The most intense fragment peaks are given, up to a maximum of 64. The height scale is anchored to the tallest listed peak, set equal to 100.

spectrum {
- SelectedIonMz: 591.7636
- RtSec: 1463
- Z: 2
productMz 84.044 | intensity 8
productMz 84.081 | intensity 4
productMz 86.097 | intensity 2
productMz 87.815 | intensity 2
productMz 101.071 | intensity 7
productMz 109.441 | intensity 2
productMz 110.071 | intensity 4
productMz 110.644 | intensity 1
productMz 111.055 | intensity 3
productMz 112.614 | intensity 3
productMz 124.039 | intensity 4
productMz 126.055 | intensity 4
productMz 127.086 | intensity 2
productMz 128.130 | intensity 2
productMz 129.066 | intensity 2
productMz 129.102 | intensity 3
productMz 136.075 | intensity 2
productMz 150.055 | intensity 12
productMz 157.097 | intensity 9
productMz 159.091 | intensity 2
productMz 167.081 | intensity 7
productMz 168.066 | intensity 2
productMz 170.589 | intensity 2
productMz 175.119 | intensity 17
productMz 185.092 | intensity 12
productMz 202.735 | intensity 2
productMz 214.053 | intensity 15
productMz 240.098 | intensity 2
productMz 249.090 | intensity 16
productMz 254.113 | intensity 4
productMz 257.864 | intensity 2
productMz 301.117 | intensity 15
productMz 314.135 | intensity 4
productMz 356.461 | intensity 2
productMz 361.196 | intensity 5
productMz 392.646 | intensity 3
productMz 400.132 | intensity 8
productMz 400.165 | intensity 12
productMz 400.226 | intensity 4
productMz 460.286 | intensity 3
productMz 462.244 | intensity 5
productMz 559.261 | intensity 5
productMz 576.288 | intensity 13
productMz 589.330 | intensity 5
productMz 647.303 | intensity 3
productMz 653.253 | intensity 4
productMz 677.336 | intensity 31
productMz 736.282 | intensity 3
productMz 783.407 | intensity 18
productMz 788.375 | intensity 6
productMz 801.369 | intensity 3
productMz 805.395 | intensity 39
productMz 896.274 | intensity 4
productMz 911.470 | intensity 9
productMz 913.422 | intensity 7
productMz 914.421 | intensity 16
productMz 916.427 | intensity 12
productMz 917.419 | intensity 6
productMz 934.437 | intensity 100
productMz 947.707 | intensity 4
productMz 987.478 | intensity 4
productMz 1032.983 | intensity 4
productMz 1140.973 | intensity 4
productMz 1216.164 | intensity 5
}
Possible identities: {"TM(ox)EQTNTWR": "high, 99%"}
Calculated monoisotopic mass: 1181.5135 Da
Precursor mass error: -0.7 ppm
Share of listed intensity explained: 54%
Bonds covered: 7 of 8
Residues whose order the peaks leave open: T1-M2
Annotation:
175.12	y(1)
361.20	y(2)
462.24	y(3)
576.29	y(4)
677.34	y(5)
805.40	y(6)
934.44	y(7)
249.09	b(2)
559.26	y(4)-NH3
916.43	y(7)-H2O
917.42	y(7)-NH3
185.09	b(2)-CH4SO
314.14	b(3)-CH4SO
84.04	immonium E-H2O
101.07	immonium Q
159.09	immonium W

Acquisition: Organism(s): Schistosoma mansoni. Recorded for this sample: material: esophageal fragment of adult worm; time: adult, 45 days after mouse infection. Proteins were proteolysed with trypsin. The measurements were made on Q Exactive HF.